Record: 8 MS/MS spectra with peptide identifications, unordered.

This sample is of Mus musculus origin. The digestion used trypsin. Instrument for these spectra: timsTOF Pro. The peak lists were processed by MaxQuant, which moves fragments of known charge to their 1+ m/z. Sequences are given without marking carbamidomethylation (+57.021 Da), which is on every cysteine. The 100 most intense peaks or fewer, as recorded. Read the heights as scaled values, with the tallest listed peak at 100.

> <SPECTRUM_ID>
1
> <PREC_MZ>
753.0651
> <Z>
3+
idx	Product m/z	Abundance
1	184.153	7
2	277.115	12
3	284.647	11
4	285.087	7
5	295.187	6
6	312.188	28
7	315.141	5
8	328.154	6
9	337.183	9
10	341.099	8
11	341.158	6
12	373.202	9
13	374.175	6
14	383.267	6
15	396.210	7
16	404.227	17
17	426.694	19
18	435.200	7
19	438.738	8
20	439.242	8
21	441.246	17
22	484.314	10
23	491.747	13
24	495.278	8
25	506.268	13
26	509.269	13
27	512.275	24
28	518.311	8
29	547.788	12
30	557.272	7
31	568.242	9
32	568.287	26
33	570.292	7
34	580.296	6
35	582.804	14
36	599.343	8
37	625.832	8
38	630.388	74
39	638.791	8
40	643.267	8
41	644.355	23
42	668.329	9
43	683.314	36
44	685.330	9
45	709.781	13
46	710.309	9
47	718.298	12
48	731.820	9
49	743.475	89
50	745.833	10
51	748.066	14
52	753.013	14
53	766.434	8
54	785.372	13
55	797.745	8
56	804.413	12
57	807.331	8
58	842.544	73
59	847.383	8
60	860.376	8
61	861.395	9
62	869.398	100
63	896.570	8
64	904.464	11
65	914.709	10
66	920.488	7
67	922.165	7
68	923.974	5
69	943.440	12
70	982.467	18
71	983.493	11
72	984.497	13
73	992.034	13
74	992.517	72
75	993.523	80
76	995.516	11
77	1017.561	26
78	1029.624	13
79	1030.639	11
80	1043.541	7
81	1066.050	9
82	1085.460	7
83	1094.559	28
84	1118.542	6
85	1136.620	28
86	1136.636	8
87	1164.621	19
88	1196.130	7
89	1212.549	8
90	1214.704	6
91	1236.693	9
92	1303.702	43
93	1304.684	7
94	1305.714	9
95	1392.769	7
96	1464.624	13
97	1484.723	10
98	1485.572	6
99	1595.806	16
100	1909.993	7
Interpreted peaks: y3 at 404.227 | y5 at 630.388 | y6 at 743.475 | y7 at 842.544 | b4 at 441.246 | b5 at 512.275 | b8 at 785.372 | b13-NH3 at 1212.549
Sequence: ALQQAGESSTAGQWVLLLTQR (confidence 0.90)
Precursor mass error: -5.7 ppm | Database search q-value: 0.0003

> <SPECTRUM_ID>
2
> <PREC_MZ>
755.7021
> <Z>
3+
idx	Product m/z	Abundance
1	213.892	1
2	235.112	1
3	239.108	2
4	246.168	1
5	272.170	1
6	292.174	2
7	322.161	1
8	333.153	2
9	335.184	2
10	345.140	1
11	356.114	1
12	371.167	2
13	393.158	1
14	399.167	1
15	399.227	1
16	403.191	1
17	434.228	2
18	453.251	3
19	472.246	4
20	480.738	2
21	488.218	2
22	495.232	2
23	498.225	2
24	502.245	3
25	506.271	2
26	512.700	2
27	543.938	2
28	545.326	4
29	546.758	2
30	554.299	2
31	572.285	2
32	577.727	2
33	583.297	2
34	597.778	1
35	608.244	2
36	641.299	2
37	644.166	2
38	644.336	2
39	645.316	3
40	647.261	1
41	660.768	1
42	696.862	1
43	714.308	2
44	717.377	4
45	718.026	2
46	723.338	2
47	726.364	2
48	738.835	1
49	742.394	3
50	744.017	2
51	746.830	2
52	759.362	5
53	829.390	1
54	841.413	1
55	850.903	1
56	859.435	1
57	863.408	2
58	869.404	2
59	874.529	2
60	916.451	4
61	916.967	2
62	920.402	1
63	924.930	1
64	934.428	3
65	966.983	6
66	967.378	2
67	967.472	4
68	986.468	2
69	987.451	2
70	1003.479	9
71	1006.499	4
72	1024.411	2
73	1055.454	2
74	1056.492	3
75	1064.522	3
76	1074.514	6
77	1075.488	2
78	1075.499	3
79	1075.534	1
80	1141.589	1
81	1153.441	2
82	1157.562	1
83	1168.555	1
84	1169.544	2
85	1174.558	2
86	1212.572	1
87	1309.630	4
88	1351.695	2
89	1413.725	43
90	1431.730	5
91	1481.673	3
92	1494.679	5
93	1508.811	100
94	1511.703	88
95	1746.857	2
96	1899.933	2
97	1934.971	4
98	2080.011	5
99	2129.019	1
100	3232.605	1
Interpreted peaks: y3 at 335.184 | y4 at 472.246 | y6 at 644.336 | y7 at 759.362 | y9 at 1003.479 | y9++ at 502.245 | y10 at 1074.514 | y17++ at 916.451 | y18++ at 966.983 | y19 at 2080.011 | b3 at 333.153 | b10++ at 546.758 | y9-NH3 at 986.468 | y10-H2O at 1056.492 | b10-NH3 at 1075.499 | b11-NH3 at 1174.558
Sequence: NAFTSVHPTHVAPFDTAHTSK (confidence 0.90)
Precursor mass error: -5.7 ppm | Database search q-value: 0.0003

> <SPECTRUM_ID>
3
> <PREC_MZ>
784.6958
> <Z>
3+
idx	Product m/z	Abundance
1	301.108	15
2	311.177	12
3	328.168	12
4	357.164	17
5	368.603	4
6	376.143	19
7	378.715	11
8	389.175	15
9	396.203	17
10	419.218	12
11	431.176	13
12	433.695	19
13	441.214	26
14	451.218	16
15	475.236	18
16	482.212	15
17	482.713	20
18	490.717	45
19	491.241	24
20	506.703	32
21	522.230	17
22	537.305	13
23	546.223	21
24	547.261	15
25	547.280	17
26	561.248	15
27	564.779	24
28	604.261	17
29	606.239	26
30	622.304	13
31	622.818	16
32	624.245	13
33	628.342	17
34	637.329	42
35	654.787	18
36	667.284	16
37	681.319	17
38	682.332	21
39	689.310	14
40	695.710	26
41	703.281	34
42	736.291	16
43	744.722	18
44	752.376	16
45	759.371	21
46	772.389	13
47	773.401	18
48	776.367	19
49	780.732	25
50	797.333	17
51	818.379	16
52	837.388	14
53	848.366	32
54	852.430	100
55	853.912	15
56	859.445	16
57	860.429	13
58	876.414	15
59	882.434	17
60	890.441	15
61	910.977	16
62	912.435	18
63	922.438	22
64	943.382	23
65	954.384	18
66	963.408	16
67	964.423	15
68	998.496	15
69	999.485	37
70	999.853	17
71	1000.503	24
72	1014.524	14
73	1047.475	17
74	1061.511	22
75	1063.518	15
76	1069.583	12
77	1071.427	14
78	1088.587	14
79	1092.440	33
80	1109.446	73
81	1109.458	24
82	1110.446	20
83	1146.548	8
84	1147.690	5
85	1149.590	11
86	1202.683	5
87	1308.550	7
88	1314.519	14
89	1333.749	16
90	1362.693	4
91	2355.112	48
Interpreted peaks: y3 at 441.214 | y5 at 637.329 | y7 at 852.430 | y8 at 999.485 | y9 at 1146.548 | y10++ at 622.304 | y15++ at 922.438 | b8++ at 490.717 | b9 at 1109.458 | y8-H2O++ at 491.241 | y9-H2O++ at 564.779 | b5-NH3 at 606.239 | b7-NH3 at 848.366 | b8-NH3 at 963.408 | b9-NH3 at 1092.440 | b9-H2O++ at 546.223 | int. PVM at 328.168
Sequence: QWGHNELDEPFFTNPVMYK (confidence 0.90)
Precursor mass error: -1.1 ppm | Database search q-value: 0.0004

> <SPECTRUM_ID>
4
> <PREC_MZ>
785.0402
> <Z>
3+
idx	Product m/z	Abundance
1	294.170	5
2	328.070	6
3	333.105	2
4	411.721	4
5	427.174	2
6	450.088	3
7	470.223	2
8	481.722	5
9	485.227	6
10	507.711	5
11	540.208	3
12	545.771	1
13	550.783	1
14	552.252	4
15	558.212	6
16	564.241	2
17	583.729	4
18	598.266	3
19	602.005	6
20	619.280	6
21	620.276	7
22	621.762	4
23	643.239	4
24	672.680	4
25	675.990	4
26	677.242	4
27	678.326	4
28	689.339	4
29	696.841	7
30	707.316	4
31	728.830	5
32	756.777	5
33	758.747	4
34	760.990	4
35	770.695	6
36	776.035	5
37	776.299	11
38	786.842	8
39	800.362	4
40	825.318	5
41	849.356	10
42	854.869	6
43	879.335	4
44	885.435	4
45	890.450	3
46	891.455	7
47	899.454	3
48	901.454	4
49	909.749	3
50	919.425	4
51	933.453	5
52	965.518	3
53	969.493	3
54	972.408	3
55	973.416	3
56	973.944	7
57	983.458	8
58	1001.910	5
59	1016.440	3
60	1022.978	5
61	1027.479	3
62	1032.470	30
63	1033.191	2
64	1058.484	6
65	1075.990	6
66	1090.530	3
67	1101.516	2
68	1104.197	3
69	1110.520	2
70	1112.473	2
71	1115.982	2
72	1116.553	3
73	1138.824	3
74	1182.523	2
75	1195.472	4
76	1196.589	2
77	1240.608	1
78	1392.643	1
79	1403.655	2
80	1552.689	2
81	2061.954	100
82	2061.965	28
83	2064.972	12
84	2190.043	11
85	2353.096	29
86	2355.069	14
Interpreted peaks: y4 at 619.280 | y8 at 1090.530 | y8++ at 545.771 | y17 at 2061.954 | y18 at 2190.043 | b7 at 849.356 | b8++ at 481.722 | y16-H2O++ at 973.944 | y17-NH3++ at 1022.978 | precursor at 2353.096
Sequence: YKPESDELTAEKITEFCHR (confidence 0.90)
Precursor mass error: -2.9 ppm | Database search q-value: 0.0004

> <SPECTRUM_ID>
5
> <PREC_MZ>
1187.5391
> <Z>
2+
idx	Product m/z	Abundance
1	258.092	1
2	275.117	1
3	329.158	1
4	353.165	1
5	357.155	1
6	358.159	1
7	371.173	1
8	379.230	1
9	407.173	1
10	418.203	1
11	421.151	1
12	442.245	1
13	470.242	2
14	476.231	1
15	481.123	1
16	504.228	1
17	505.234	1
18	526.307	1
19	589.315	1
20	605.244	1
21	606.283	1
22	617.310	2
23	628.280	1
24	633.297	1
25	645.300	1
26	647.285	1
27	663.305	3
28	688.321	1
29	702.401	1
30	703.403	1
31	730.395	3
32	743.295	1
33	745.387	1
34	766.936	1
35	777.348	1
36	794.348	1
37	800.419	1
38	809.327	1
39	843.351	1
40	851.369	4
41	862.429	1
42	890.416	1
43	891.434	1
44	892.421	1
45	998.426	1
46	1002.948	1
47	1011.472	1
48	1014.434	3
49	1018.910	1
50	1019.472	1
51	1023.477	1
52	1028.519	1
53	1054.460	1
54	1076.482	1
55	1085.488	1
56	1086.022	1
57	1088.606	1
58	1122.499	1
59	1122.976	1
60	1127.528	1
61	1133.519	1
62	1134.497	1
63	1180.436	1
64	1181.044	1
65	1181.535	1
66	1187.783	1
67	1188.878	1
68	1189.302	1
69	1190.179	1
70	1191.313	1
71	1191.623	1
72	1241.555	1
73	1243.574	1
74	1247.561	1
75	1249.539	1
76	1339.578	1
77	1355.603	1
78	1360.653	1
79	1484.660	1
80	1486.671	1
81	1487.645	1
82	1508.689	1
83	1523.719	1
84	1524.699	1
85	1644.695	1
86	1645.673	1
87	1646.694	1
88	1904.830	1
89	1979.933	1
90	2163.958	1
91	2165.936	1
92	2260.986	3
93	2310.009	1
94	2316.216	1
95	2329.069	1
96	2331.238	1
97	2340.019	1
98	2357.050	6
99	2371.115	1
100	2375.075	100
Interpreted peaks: y3 at 418.203 | y4 at 505.234 | y5 at 606.283 | y6 at 663.305 | y7 at 794.348 | y8 at 851.369 | y9 at 1014.434 | y10 at 1127.528 | y11 at 1241.555 | y12 at 1355.603 | y13 at 1484.660 | y14 at 1644.695 | y16 at 1904.830 | y18 at 2163.958 | y19 at 2260.986 | b3 at 371.173 | b4 at 470.242 | b5 at 617.310 | b6 at 730.395 | b7 at 890.416 | b8 at 1019.472 | b9 at 1133.519 | b10 at 1247.561 | b11 at 1360.653 | b12 at 1523.719 | y6-H2O at 645.300 | y19-NH3++ at 1122.499 | b3-H2O at 353.165 | a4 at 442.245 | a5 at 589.315 | a6 at 702.401 | a7 at 862.429
Sequence: LPCVFICENNLYGMGTSNER (confidence 0.90)
Precursor mass error: +3.6 ppm | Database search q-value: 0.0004

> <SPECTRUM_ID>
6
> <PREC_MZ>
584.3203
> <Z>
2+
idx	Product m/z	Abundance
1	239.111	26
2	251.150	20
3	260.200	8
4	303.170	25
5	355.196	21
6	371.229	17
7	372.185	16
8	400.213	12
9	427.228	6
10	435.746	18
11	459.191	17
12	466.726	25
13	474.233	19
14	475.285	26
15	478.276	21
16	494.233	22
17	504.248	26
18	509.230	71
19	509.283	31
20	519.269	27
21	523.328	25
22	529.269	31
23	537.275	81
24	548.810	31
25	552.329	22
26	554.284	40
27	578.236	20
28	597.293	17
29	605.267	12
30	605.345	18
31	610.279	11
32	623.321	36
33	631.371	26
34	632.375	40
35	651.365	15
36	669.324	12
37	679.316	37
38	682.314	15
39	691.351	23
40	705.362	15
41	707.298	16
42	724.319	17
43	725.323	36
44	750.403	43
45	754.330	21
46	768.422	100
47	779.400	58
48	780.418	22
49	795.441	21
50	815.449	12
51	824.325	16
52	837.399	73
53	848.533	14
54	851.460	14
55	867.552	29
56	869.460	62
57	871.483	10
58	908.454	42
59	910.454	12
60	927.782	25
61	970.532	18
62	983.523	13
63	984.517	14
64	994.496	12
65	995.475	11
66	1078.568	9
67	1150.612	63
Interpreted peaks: y2 at 260.200 | y5 at 631.371 | y6 at 768.422 | y7 at 869.460 | y8 at 983.523 | y9++ at 548.810 | b4 at 400.213 | b5 at 537.275 | b7 at 779.400 | b8 at 908.454 | y3-H2O at 371.229 | y6-H2O at 750.403 | y7-H2O at 851.460 | y9-H2O at 1078.568 | b5-H2O at 519.269 | a5 at 509.283
Sequence: ALNTHIEELK (confidence 0.99)
Precursor mass error: -3.0 ppm | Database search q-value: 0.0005

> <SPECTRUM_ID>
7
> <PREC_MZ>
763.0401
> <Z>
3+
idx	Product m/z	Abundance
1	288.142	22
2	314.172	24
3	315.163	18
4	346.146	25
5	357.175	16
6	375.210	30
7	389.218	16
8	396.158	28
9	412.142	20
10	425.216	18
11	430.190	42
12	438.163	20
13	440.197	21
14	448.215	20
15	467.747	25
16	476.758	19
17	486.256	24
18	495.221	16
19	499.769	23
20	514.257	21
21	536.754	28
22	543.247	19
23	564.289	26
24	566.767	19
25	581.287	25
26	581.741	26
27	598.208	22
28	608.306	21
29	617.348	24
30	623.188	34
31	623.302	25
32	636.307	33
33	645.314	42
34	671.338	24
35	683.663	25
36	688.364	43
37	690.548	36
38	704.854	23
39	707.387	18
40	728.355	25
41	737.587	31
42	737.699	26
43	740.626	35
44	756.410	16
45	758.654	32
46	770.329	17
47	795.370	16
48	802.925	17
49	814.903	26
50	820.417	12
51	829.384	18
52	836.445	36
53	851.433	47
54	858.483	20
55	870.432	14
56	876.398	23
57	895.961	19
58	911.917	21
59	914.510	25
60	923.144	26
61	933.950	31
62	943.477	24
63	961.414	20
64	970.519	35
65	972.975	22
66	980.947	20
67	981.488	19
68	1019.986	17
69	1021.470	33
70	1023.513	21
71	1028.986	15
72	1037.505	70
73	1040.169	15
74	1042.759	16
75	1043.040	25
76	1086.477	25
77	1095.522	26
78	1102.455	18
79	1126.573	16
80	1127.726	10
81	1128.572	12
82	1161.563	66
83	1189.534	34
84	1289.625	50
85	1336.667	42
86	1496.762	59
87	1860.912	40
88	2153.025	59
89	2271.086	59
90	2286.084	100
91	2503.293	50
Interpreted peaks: y5++ at 288.142 | y6 at 688.364 | y9 at 1161.563 | y9++ at 581.287 | b6 at 707.387 | b8 at 851.433 | b10 at 1126.573 | b11 at 1289.625 | b11++ at 645.314 | y4-NH3 at 430.190 | y6-NH3 at 671.338 | b9-NH3 at 981.488 | b11-H2O++ at 636.307
Sequence: LHLQQSGSFQYYFLQGNEK (confidence 0.90)
Precursor mass error: -3.7 ppm | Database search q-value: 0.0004

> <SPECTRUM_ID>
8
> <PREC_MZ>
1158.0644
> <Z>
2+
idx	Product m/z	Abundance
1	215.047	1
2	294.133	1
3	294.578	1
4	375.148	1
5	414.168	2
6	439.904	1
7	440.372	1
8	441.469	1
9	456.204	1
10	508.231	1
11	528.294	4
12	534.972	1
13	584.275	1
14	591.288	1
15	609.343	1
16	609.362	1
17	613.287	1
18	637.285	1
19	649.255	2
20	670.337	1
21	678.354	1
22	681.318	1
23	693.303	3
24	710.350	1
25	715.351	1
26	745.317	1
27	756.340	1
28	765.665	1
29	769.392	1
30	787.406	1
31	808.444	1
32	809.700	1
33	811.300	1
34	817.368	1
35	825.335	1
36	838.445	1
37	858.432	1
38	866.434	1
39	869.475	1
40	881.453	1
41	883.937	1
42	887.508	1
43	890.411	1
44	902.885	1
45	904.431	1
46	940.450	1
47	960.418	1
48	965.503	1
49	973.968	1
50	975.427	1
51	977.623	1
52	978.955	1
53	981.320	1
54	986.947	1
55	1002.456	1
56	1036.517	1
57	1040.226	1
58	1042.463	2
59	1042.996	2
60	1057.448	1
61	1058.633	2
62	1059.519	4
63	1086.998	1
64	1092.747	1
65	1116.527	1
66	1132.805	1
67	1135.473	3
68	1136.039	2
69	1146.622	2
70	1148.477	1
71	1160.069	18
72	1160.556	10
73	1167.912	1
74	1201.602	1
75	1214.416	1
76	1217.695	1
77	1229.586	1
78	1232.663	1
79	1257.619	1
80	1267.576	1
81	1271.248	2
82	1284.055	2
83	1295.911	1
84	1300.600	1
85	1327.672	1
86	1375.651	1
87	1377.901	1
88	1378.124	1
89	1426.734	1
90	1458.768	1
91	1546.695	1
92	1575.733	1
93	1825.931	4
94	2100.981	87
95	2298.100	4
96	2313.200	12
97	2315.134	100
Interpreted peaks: y4 at 528.294 | y11 at 1375.651 | y17++ at 1002.456 | y18 at 2100.981 | b6 at 609.362 | b7 at 769.392 | b9 at 940.450 | b12 at 1257.619 | y18-NH3++ at 1042.463 | int. CLPH at 508.231
Sequence: ITPPVTCGNFIGPCCLPHFK (confidence 0.90)
Precursor mass error: +3.5 ppm | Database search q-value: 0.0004